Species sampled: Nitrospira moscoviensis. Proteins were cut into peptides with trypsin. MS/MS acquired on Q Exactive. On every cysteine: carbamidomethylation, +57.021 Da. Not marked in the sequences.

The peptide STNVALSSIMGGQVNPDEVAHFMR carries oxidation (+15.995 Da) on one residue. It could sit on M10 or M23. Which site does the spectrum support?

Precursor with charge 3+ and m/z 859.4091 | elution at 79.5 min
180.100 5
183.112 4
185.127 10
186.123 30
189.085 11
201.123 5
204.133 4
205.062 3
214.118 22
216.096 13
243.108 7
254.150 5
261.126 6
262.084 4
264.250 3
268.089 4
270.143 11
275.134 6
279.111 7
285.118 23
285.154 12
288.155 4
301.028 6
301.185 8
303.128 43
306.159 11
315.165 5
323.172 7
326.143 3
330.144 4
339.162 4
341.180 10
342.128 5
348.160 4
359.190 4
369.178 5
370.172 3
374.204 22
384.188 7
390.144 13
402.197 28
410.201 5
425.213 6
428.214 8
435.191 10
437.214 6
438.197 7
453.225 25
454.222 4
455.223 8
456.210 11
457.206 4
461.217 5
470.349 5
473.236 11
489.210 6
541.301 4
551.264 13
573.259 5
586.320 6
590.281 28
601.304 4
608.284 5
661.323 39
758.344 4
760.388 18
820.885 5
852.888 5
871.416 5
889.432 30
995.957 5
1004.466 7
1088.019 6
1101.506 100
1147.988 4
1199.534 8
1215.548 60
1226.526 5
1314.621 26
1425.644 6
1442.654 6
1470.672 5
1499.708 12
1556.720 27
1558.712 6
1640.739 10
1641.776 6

Result: site M10, STNVALSSIM[Oxidation]GGQVNPDEVAHFMR. The evidence from y5 at 661.323, y7 at 889.432 and y10 at 1215.548 fits M10 and not M23.

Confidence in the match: near certain, 99%
Assigned peaks:
183.112	internal-LS-H2O
185.127	internal-AL
186.123	internal-NV-CO
189.085	b2
201.123	internal-LS
205.062	internal-M[Oxidation]G
214.118	internal-NV
216.096	internal-TN
243.108	internal-GGQ
261.126	internal-IM[Oxidation]
262.084	internal-M[Oxidation]GG
270.143	internal-LSS-H2O
275.134	a3
285.118	b3-H2O
285.154	internal-NVA
288.155	internal-LSS
303.128	b3
306.159	y2
315.165	internal-TNV
342.128	internal-PDE
348.160	internal-SIM[Oxidation]
359.190	internal-ALSS
374.204	a4
384.188	b4-H2O
390.144	internal-M[Oxidation]GGQ
402.197	b4
435.191	internal-SSIM[Oxidation]
437.214	internal-EVAH
453.225	y3
455.223	b5-H2O
456.210	b5-NH3
473.236	b5
551.264	y9^2+
573.259	y4-NH3
586.320	b6
590.281	y4
608.284	y10^2+
661.323	y5
760.388	b8
871.416	y7-H2O
889.432	y7
995.957	y18^2+
1004.466	y8
1088.019	y20^2+
1101.506	y9
1215.548	y10
1314.621	y11
1425.644	y12-NH3
1499.708	y13
1556.720	y14